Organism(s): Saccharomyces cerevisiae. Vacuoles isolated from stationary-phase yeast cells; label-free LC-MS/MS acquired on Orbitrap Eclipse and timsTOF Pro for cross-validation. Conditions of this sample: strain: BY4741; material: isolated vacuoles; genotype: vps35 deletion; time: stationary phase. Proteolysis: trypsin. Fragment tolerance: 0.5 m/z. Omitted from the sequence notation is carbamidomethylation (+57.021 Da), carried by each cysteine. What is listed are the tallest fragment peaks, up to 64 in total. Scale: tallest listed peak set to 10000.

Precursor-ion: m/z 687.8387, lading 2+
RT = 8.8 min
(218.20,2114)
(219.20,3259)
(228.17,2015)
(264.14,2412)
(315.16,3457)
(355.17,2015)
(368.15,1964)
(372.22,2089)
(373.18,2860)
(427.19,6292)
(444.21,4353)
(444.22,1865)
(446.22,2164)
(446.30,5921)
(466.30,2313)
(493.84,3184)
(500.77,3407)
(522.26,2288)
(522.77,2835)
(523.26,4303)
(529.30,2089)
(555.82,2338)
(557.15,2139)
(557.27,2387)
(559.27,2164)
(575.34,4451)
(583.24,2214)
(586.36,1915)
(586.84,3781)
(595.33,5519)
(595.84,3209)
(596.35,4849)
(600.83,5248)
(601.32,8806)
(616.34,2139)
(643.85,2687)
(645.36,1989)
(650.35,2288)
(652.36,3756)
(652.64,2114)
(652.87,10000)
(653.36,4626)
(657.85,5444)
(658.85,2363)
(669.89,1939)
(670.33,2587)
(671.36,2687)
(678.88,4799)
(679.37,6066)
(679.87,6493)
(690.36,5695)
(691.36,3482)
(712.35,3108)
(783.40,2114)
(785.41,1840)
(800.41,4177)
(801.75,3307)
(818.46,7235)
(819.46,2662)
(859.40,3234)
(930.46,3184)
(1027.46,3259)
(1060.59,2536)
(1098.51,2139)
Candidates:
#1 ANEELKDEDIAK	very strong
Modified residues: none | Molecular formula: C57H95N15O24 | Theoretical neutral mass: 1373.6674 Da | Mass error: -3.3 ppm | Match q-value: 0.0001 | Protein's organism: Saccharomyces cerevisiae | Measured neutral mass: 1373.663 Da
Fragment assignments:
(218.20,2114) y2
(219.20,3259) ?
(228.17,2015) ?
(264.14,2412) ?
(315.16,3457) b3
(355.17,2015) ?
(368.15,1964) ?
(372.22,2089) ?
(373.18,2860) ?
(427.19,6292) b4-NH3
(444.21,4353) b4
(444.22,1865) ?
(446.22,2164) ?
(446.30,5921) y4
(466.30,2313) y8++
(493.84,3184) ?
(500.77,3407) ?
(522.26,2288) ?
(522.77,2835) ?
(523.26,4303) ?
(529.30,2089) a5
(555.82,2338) ?
(557.15,2139) ?
(557.27,2387) b5
(559.27,2164) ?
(575.34,4451) y5
(583.24,2214) ?
(586.36,1915) ?
(586.84,3781) ?
(595.33,5519) y10++
(595.84,3209) ?
(596.35,4849) ?
(600.83,5248) ?
(601.32,8806) ?
(616.34,2139) ?
(643.85,2687) ?
(645.36,1989) ?
(650.35,2288) ?
(652.36,3756) y11++
(652.64,2114) ?
(652.87,10000) ?
(653.36,4626) ?
(657.85,5444) ?
(658.85,2363) ?
(669.89,1939) ?
(670.33,2587) ?
(671.36,2687) ?
(678.88,4799) p-H2O++
(679.37,6066) ?
(679.87,6493) ?
(690.36,5695) y6
(691.36,3482) ?
(712.35,3108) ?
(783.40,2114) b7-NH3
(785.41,1840) ?
(800.41,4177) b7
(801.75,3307) ?
(818.46,7235) y7
(819.46,2662) y7 iso1
(859.40,3234) ?
(930.46,3184) ?
(1027.46,3259) ?
(1060.59,2536) y9
(1098.51,2139) ?